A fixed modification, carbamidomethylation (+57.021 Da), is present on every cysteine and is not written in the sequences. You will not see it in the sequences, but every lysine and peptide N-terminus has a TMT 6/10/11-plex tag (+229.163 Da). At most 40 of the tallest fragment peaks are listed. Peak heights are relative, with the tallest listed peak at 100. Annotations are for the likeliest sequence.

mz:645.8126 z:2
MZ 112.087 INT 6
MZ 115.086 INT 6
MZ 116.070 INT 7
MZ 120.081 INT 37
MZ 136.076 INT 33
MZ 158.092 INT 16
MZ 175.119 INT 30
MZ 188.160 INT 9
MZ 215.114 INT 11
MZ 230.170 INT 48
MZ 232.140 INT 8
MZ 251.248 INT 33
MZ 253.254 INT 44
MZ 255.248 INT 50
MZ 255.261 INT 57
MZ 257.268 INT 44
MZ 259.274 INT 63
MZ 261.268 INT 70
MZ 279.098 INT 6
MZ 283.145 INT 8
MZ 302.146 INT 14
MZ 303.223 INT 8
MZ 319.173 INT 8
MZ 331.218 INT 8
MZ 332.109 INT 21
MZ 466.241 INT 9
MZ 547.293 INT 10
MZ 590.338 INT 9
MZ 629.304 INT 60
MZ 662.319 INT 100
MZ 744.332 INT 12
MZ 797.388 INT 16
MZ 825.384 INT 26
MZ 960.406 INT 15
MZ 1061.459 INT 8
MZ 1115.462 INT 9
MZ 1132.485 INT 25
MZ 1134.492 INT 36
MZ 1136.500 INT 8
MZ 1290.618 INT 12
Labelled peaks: 112.087 [imm R-17], 120.081 [imm F], 136.076 [imm Y], 158.092 [y1-17], 175.119 [y1], 215.114 [y2-17], 230.170 [intact tag], 232.140 [y2], 279.098 [int(DY)], 302.146 [y3-17], 303.223 [a1], 319.173 [y3], 331.218 [b1], 332.109 [int(SED)], 466.241 [y4], 547.293 [b3], 629.304 [y5], 662.319 [b4], 744.332 [y6], 797.388 [a5], 825.384 [b5], 960.406 [y8], 1290.618 [parent]
Best hit: TSEDYFSGR
Certainty: very high
Mods: only the fixed ones; Elemental formula: C53[13C]4H84N13[15N]O20; Calculated mass: 1289.6091 Da; Share of listed intensity explained: 51%; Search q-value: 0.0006; Organism: Mytilus galloprovincialis

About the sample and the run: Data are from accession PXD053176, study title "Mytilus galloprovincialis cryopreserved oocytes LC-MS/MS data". Biological source: Mytilus galloprovincialis. The sample: material: oocytes; multiplexed conditions: seawater control, DMSO 1.5 M, ethylene glycol 1.5 M, each cryoprotectant with flash freezing or monitored slow freezing; fraction: 2. Digestion: trypsin. The experiment used LTQ Orbitrap Elite as its mass spectrometer.